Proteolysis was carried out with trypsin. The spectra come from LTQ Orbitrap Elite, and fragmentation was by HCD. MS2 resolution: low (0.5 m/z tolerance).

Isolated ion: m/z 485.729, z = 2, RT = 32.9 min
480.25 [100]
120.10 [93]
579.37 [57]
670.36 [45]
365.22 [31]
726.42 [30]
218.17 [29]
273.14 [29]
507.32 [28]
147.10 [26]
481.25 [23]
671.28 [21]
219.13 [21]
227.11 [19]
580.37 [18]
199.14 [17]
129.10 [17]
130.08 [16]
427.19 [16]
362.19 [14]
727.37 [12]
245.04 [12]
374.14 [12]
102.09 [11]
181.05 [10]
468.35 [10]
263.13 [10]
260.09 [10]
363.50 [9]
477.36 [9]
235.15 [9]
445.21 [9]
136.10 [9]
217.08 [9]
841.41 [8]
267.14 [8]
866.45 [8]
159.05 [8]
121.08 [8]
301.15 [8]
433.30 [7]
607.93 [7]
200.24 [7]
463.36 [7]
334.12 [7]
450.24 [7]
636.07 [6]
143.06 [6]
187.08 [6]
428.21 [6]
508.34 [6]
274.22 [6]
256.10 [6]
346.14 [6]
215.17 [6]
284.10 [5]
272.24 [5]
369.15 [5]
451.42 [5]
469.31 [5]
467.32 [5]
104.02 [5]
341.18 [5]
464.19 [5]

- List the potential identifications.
  EDFVDFAK, 0.99

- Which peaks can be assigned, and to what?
  480.25: y4
120.10: Imm-F
579.37: y5
365.22: y3
726.42: y6
218.17: y2
147.10: y1
481.25: y4 13C
227.11: b2-H2O
580.37: y5 13C
129.10: y1-H2O
727.37: y6 13C
245.04: b2
374.14: b3-H2O
102.09: a1
217.08: a2
841.41: y7

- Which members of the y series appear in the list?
  y1, y2, y3, y4, y5, y6 and y7.

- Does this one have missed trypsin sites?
  No, none.